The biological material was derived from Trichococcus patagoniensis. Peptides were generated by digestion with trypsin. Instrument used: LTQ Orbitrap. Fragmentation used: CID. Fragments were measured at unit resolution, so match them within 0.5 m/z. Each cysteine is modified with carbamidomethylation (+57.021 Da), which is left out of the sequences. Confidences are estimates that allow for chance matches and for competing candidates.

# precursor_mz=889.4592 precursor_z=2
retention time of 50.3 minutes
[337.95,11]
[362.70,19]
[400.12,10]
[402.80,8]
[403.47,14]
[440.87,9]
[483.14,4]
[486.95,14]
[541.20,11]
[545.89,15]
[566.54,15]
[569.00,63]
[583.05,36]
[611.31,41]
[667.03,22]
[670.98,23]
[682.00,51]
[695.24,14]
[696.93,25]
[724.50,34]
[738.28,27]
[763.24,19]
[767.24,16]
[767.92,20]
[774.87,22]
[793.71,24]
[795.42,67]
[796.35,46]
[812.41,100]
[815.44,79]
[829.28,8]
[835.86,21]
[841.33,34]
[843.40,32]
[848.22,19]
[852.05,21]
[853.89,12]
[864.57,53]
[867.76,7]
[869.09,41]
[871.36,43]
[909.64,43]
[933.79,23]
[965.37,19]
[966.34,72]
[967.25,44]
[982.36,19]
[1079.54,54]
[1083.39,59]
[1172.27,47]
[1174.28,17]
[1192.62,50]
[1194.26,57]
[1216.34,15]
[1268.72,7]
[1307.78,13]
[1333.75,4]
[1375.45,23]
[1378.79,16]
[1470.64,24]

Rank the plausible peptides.
1) VDNAADILGLTEYLDR (99%)

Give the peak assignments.
400.12: b4+ | 695.24: y5+ | 812.41: b8+ | 909.64: y7+ | 965.37: b10-NH3+ | 966.34: y8+ | 967.25: y8+ isotope | 982.36: b10+ | 1079.54: y9+ | 1083.39: b11+ | 1192.62: y10+ | 1307.78: y11+ | 1375.45: b13+ | 1378.79: y12+ | 1470.64: b14-H2O+

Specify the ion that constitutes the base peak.
At m/z 812.41 the ion is b8+, which denotes the first 8 residues (VDNAADIL), charge 1+.

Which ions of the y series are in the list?
y5, y7, y8, y9, y10, y11 and y12.